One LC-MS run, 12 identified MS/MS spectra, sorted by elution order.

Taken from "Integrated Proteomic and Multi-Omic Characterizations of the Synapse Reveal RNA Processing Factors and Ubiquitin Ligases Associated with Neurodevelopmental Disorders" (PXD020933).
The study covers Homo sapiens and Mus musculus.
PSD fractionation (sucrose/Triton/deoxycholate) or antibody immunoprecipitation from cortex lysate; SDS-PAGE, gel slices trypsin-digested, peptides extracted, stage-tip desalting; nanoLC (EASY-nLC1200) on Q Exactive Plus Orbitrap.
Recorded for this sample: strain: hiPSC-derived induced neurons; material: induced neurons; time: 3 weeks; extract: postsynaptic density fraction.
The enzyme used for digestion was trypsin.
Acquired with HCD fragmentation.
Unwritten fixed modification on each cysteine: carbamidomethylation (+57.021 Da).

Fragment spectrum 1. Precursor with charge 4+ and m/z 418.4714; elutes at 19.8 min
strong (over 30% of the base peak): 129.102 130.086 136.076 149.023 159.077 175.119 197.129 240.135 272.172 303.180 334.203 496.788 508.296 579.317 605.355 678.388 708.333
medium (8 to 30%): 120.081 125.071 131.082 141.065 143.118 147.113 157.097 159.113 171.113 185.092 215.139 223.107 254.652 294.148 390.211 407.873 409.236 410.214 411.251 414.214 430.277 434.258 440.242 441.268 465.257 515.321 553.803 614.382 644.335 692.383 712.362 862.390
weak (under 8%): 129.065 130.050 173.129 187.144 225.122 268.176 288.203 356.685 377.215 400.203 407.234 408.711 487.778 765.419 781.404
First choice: KRLESDSYSPPHVR
Probability correct: 90%
Modified residues: none
Monoisotopic mass: 1669.8536 Da
Explained intensity: 27%
Residues whose order the peaks leave open: K1-S7, H12-V13
Explained peaks: 136.08: immonium Y | 175.12: y1 | 254.65: y4++ | 268.18: b2-NH3 | 303.18: y5++ | 356.69: b6-NH3++ | 400.20: b7-NH3++ | 408.71: b7++ | 411.25: y3 | 414.21: parent-NH3++++ | 508.30: y4 | 605.36: y5 | 692.38: y6 | 712.36: b6-NH3

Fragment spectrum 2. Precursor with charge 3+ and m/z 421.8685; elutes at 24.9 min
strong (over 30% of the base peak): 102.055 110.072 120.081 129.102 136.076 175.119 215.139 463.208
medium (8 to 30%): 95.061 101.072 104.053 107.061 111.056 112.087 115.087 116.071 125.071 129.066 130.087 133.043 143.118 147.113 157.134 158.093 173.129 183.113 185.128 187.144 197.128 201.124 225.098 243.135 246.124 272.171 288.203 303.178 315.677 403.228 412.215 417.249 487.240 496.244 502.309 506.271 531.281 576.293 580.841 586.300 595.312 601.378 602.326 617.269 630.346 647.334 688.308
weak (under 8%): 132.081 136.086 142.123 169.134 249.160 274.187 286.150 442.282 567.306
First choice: SHTSFGALCQR
Probability correct: 99%
Modified residues: only the fixed ones
Monoisotopic mass: 1262.5826 Da
Explained intensity: 34%
Residues whose order the peaks leave open: S1-H2, T3-G6
Explained peaks: 101.07: immonium Q | 110.07: immonium H | 112.09: immonium R-NH3 | 120.08: immonium F | 133.04: immonium C(cam) | 158.09: y1-NH3 | 175.12: y1 | 225.10: b2 | 286.15: y2-NH3 | 303.18: y2 | 463.21: y3 | 576.29: y4 | 617.27: b6 | 647.33: y5 | 688.31: b7

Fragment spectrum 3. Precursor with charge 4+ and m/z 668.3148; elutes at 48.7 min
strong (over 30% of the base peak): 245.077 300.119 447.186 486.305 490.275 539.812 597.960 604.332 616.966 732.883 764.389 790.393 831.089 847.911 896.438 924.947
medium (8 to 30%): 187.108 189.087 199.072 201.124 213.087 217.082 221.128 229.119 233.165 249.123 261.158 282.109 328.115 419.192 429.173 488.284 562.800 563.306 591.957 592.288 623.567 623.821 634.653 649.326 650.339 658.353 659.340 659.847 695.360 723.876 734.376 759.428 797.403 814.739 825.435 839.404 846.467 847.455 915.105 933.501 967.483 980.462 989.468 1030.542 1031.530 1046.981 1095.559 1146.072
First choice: ESTFLDEGPDDEQEVPLREHATR
Probability correct: 99%
Modified residues: none
Monoisotopic mass: 2669.2205 Da
Explained intensity: 58%
Residues whose order the peaks leave open: E1-S2, T3-L5, E12-Q13, P16-R23
Explained peaks: 189.09: a2 | 199.07: b2-H2O | 201.12: internal LD-CO | 213.09: internal PD | 217.08: b2 | 221.13: internal TF-CO | 229.12: internal LD | 245.08: internal DE | 249.12: internal TF | 300.12: b3-H2O | 328.12: internal PDD | 447.19: b4-H2O | 490.28: y8++ | 539.81: y9++ | 597.96: y15+++ | 604.33: y10++ | 616.97: y16+++ | 659.85: y11-NH3++ | 723.88: y12-H2O++ | 732.88: y12++ | 790.39: y13++ | 839.40: y14-NH3++ | 847.91: y14++ | 896.44: y15++ | 924.95: y16++ | 980.46: y17-H2O++ | 989.47: y17++ | 1046.98: y18++

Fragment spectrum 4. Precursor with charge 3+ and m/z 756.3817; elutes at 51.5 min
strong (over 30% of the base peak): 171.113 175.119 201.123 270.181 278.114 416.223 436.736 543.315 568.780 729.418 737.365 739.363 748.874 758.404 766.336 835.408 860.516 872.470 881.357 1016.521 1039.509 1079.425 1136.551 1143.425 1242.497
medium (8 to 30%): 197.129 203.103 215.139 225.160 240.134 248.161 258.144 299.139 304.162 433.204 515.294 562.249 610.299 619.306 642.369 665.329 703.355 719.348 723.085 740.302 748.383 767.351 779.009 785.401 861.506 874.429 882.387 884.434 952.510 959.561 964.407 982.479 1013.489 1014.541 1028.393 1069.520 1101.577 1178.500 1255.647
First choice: LHEQTQFQGPSGDLSVPAVEK
Probability correct: 90%
Modified residues: none
Monoisotopic mass: 2266.1230 Da
Explained intensity: 14%
Residues whose order the peaks leave open: L1-Q6, G12-L14, S15-V16, P17-K21
Explained peaks: 258.14: y2-H2O | 543.32: y5 | 719.35: b6-H2O | 729.42: y7 | 737.37: b6 | 884.43: b7 | 1014.54: y10 | 1069.52: b9 | 1101.58: y11 | 1255.65: y13
Probably mixed in: GLVVDM(ox)DGFEEER/2 at m/z 756.34, with 171.11: b2 | 175.12: y1 | 270.18: b3 | 304.16: y2 | 433.20: y3 | 562.25: y4 | 766.34: y6 | 1143.43: y9 | 1242.50: y10

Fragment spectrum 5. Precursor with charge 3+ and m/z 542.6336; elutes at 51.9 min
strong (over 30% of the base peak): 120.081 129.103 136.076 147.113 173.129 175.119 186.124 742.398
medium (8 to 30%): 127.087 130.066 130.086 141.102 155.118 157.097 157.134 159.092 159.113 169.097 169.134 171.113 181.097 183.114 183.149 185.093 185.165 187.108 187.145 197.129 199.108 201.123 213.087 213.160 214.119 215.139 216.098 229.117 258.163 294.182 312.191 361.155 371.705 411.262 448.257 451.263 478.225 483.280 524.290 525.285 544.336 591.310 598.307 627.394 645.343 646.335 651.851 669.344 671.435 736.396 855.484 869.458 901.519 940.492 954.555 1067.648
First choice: NVM(ox)PTLVIPAHYVR
Probability correct: 99%
Modified residues: oxidation on M3
Monoisotopic mass: 1624.8759 Da
Explained intensity: 30%
Residues whose order the peaks leave open: N1-V2, P4-T5, A10-V13
Explained peaks: 136.08: immonium Y | 175.12: y1 | 186.12: a2 | 214.12: b2 | 294.18: internal PTL-H2O | 312.19: internal PTL | 361.16: b3 | 371.71: y6++ | 411.26: internal PTLV | 645.34: y5 | 742.40: y6 | 855.48: y7 | 954.56: y8 | 1067.65: y9

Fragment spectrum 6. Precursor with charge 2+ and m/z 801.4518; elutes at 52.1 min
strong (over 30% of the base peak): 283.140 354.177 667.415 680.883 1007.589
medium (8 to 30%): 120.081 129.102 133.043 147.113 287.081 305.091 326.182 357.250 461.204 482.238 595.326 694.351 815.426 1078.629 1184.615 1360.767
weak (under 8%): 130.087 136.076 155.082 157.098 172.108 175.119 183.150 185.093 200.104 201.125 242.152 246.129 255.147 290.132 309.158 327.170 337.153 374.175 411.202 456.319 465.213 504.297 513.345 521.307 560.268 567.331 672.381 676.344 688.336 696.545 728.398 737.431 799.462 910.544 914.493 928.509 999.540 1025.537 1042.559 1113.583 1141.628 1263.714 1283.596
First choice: GAIPGQAPGSVPGPGLVK
Probability correct: 99%
Modified residues: none
Monoisotopic mass: 1600.8937 Da
Explained intensity: 61%
Residues whose order the peaks leave open: G1-A2, G5-Q6, G9-V11, P12-G13, P14-V17
Explained peaks: 129.10: y1-H2O | 130.09: y1-NH3 | 147.11: y1 | 155.08: internal PG | 172.11: internal QA-CO | 200.10: internal QA | 242.15: b3 | 283.14: internal PGQ | 309.16: internal PGPG | 354.18: internal PGQA | 504.30: y11++ | 513.35: y5 | 567.33: a7 | 595.33: b7 | 667.42: y7 | 672.38: y15-NH3++ | 680.88: y15++ | 737.43: y16++ | 910.54: y10 | 1007.59: y11 | 1078.63: y12 | 1263.71: y14 | 1360.77: y15

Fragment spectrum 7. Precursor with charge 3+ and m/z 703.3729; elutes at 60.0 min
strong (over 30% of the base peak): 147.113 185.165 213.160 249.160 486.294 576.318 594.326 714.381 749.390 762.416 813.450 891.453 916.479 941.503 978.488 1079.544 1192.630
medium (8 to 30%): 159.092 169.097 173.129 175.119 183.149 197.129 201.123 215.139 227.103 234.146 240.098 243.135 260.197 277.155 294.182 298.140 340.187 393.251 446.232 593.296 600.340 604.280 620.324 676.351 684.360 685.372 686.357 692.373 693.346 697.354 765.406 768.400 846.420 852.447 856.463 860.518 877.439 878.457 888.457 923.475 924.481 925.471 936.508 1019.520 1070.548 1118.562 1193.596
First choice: YLPPVVGGSPAEQVNNPELK
Probability correct: 90%
Modified residues: none
Monoisotopic mass: 2107.0950 Da
Explained intensity: 34%
Residues whose order the peaks leave open: Y1-L2, P3-A11, P17-E18
Explained peaks: 147.11: y1 | 249.16: a2 | 260.20: y2 | 277.16: b2 | 294.18: internal PPV | 298.14: internal PAE | 340.19: internal PEL | 393.25: internal PPVV | 486.29: y4 | 600.34: y5 | 697.35: y6-NH3 | 714.38: y6 | 813.45: y7 | 916.48: y18++ | 924.48: y8-NH3 | 941.50: y8 | 1070.55: y9

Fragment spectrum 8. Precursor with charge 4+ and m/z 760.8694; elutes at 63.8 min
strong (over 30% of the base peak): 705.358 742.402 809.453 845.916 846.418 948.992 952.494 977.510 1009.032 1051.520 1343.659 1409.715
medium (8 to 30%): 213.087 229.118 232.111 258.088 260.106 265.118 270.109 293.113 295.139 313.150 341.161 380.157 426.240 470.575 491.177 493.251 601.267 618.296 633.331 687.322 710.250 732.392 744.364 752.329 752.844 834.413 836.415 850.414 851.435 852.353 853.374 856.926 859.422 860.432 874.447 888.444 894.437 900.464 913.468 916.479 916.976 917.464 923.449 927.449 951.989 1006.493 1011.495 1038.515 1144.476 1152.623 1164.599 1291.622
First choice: DRQAFSM(ox)YEPGSALKPFGGPPGDELTTR
Probability correct: 90%
Modified residues: oxidation on M7
Monoisotopic mass: 3039.4396 Da
Explained intensity: 17%
Residues whose order the peaks leave open: D1-F5, S6-M7, Y8-E9, G11-K15, P16-G19, P21-R28
Explained peaks: 493.25: y9++ | 601.27: b5-NH3 | 618.30: b5 | 687.32: b6-H2O | 852.35: b7 | 888.44: y8 | 900.46: y18++ | 948.99: y19++ | 1144.48: b9 | 1343.66: y13

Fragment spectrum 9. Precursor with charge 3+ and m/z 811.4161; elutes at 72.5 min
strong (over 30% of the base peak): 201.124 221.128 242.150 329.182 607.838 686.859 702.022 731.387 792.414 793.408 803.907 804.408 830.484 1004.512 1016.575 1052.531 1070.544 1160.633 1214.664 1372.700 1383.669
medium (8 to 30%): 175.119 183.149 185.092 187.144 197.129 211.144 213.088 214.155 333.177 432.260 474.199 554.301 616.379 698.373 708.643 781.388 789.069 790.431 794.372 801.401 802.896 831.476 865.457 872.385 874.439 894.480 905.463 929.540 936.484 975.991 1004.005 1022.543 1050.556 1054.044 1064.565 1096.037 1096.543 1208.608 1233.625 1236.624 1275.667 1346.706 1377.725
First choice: GALSPGGFDDSTLPLVDKSLEGEK
Probability correct: 90%
Modified residues: none
Monoisotopic mass: 2431.2118 Da
Explained intensity: 31%
Residues whose order the peaks leave open: G1-L3, G6-L13, P14-L15, K18-E21, G22-K24
Explained peaks: 214.16: a3 | 242.15: b3 | 329.18: b4 | 333.18: y3 | 474.20: internal PGGFD | 607.84: y11++ | 790.43: y7 | 905.46: y8 | 1004.01: y19++ | 1004.51: y9 | 1052.53: y20++ | 1070.54: b22-NH3++ | 1096.04: y21++ | 1096.54: y21++ iso1 | 1214.66: y11

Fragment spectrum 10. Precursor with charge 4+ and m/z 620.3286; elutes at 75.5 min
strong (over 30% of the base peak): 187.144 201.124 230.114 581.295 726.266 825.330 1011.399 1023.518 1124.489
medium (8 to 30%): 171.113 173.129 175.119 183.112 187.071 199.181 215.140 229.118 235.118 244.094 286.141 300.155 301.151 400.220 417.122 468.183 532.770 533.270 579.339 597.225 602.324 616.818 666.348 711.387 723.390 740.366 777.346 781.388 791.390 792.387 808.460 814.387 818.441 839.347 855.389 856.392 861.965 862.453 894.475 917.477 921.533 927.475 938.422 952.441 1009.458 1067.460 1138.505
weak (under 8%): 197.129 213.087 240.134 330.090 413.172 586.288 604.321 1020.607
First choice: TQAVLDQSDVYTHVLSAFVEKK
Probability correct: 90%
Modified residues: none
Monoisotopic mass: 2477.2802 Da
Explained intensity: 14%
Residues whose order the peaks leave open: T1-Q2, L5-Q7, D9-V10, Y11-T12, S16-K22
Explained peaks: 213.09: b2-NH3 | 230.11: b2 | 301.15: b3 | 400.22: b4 | 579.34: y10++ | 711.39: y12++ | 808.46: y7 | 818.44: y14++ | 861.97: y15++ | 917.48: y16-NH3++ | 921.53: y8 | 1020.61: y9

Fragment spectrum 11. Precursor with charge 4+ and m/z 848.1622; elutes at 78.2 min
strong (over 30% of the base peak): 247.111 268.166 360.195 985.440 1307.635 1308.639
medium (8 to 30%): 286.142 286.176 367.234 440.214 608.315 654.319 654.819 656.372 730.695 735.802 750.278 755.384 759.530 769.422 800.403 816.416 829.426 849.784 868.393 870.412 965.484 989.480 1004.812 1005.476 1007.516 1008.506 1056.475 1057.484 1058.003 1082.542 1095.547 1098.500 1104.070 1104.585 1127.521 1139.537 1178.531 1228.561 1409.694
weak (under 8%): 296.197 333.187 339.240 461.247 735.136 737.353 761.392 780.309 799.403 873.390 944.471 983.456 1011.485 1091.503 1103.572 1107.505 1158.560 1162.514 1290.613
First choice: M(ox)VIPGGIDVNTYLQKPSQGM(ox)TAADDFFQGTR
Probability correct: 90%
Modified residues: oxidation on M1 and oxidation on M20
Monoisotopic mass: 3388.6068 Da
Explained intensity: 39%
Residues whose order the peaks leave open: M1-V2, P4-D8, V9-M20, G29-R31
Explained peaks: 247.11: b2 | 268.17: internal IPG | 286.14: internal GID | 296.20: b3-CH4SO | 333.19: y3 | 360.20: b3 | 367.23: internal VIPG | 440.21: internal PGGID | 461.25: y4 | 608.32: y5 | 755.38: y6 | 799.40: b8 | 870.41: y7 | 985.44: y8 | 1056.48: y9 | 1057.48: y9 iso1 | 1095.55: b11-H2O | 1127.52: y10 | 1228.56: y11

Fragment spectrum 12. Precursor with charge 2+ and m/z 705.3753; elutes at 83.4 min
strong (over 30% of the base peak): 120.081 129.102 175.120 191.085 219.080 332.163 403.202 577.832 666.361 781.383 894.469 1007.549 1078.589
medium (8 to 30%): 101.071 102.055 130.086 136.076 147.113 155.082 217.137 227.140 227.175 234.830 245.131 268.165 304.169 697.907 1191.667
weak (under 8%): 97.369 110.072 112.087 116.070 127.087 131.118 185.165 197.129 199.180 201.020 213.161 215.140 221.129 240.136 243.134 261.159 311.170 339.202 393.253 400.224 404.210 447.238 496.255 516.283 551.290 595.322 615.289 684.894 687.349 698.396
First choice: M(ox)ALALLDAVSSFR
Probability correct: 99%
Modified residues: oxidation on M1
Monoisotopic mass: 1408.7384 Da
Explained intensity: 66%
Residues whose order the peaks leave open: M1-A2, S10-F12
Explained peaks: 112.09: immonium R-NH3 | 120.08: immonium F | 155.08: b2-CH4SO | 175.12: y1 | 191.09: a2 | 199.18: internal LL-CO | 219.08: b2 | 227.18: internal LL | 268.17: b3-CH4SO | 304.17: a3 | 332.16: b3 | 339.20: b4-CH4SO | 403.20: b4 | 496.26: y4 | 516.28: b5 | 595.32: y5 | 666.36: y6 | 781.38: y7 | 894.47: y8 | 1007.55: y9 | 1078.59: y10 | 1191.67: y11